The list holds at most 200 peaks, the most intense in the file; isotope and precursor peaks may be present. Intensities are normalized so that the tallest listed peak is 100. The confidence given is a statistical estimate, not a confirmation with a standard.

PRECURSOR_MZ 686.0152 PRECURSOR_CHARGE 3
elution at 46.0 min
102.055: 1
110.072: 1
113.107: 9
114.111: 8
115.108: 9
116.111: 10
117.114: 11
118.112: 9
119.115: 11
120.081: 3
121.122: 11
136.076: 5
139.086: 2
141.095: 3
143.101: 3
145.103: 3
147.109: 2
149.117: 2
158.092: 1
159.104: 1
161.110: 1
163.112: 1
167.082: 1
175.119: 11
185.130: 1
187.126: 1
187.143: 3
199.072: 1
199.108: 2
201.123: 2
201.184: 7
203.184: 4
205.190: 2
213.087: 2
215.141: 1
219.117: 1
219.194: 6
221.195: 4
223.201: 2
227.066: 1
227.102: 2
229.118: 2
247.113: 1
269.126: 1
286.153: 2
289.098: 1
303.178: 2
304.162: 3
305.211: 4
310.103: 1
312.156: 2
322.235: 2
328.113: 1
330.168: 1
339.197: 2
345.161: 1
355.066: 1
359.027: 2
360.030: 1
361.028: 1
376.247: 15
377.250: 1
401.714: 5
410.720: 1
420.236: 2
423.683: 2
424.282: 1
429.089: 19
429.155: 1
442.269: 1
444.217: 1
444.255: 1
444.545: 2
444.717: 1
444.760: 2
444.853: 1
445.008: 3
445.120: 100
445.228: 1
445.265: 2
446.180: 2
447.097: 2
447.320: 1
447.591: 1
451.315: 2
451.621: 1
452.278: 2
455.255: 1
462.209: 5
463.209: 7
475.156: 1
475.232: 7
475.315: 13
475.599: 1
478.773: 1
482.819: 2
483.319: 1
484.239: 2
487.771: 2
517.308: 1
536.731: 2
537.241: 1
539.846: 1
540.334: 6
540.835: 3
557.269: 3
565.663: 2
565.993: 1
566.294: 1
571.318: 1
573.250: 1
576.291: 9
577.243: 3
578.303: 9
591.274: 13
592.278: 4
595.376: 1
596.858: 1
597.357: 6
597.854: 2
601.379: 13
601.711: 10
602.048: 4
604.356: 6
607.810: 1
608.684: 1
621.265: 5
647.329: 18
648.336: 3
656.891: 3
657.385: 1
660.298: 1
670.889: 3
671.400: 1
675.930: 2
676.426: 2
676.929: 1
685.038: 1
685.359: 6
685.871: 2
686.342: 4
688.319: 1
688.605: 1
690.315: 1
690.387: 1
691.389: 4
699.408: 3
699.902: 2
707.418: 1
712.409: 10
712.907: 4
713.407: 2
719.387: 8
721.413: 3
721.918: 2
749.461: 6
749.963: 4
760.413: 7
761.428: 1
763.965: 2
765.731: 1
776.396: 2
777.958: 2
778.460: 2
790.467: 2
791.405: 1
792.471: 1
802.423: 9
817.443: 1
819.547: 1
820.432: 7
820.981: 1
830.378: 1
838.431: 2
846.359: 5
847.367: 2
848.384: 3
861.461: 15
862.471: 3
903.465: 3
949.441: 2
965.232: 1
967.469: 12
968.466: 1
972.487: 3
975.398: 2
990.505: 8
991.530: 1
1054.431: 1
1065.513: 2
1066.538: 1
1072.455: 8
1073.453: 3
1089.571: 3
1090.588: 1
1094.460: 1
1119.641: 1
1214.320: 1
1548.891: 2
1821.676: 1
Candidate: (itraq8)-AVEDTM(ox)VETIALC(cam)QR
Estimated probability: 0.99
PTMs: an iTRAQ 8-plex tag on the N-terminus, oxidation on M6 and carbamidomethylation on C13
Chemical formula: C78[13C]7H146N23[15N]O30S2
Theoretical neutral mass: 2055.0283 Da
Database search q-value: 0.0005
Measured neutral mass: 2055.024 Da
Annotated peaks:
m/z 102.06: imm. E
m/z 113.11: reporter ion
m/z 114.11: reporter ion
m/z 115.11: reporter ion
m/z 116.11: reporter ion
m/z 117.11: reporter ion
m/z 118.11: reporter ion
m/z 119.12: reporter ion
m/z 121.12: reporter ion
m/z 158.09: y1-NH3
m/z 175.12: y1
m/z 286.15: y2-NH3
m/z 303.18: y2
m/z 305.21: tag ion
m/z 312.16: int(VET-H2O)
m/z 330.17: int(VET)
m/z 345.16: int(ALC(cam))
m/z 376.25: b1
m/z 377.25: b1 iso1
m/z 446.18: y3-NH3
m/z 447.32: a2
m/z 463.21: y3
m/z 475.32: b2
m/z 576.29: y4
m/z 604.36: b3
m/z 647.33: y5
m/z 648.34: y5 iso1
m/z 691.39: a4
m/z 719.39: b4
m/z 760.41: y6
m/z 761.43: y6 iso1
m/z 802.42: b5-H2O
m/z 820.43: b5
m/z 861.46: y7
m/z 862.47: y7 iso1
m/z 903.47: b6-CH4SO
m/z 967.47: b6
m/z 968.47: b6 iso1
m/z 972.49: y8-H2O
m/z 990.51: y8
m/z 1066.54: b7
m/z 1089.57: y9
m/z 1090.59: y9 iso1

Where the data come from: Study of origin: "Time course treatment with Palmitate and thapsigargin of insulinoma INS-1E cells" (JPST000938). This one is from Rattus rattus. Sample details: material: INS-1E insulinoma cells; strain: INS-1E. Proteins were subjected to digestion with trypsin. The spectra come from LTQ Orbitrap Velos, and fragmentation was by HCD.